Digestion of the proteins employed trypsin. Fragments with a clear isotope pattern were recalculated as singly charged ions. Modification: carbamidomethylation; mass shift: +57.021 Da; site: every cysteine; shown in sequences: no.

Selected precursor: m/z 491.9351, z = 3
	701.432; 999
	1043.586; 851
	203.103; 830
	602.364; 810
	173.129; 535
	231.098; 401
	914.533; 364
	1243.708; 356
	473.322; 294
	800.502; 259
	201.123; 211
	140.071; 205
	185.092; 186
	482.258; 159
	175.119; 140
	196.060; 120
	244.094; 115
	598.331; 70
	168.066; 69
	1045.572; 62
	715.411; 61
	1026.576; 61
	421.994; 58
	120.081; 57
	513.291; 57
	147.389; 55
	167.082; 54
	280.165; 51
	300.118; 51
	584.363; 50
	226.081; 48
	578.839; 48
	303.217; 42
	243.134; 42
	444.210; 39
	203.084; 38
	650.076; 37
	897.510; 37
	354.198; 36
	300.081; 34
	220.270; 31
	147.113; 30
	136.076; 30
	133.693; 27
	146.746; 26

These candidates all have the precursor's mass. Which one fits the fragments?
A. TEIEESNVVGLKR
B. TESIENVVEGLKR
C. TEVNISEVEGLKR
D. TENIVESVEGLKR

Choice B (TESIENVVEGLKR).

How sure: 99%
Matched peaks: y6 (701.432), y9 (1043.586), a2 (203.103), y5 (602.364), internal SI-28 (173.129), b2 (231.098), y11 (1243.708), y4 (473.322), y7 (800.502), internal SI (201.123), y1 (175.119), internal EN (244.094), y9-18^2 (513.291), b3-18 (300.118), internal EN-18 (226.081), y10^2 (578.839), y2 (303.217), internal IE (243.134), internal SIEN (444.210), y8-17 (897.510)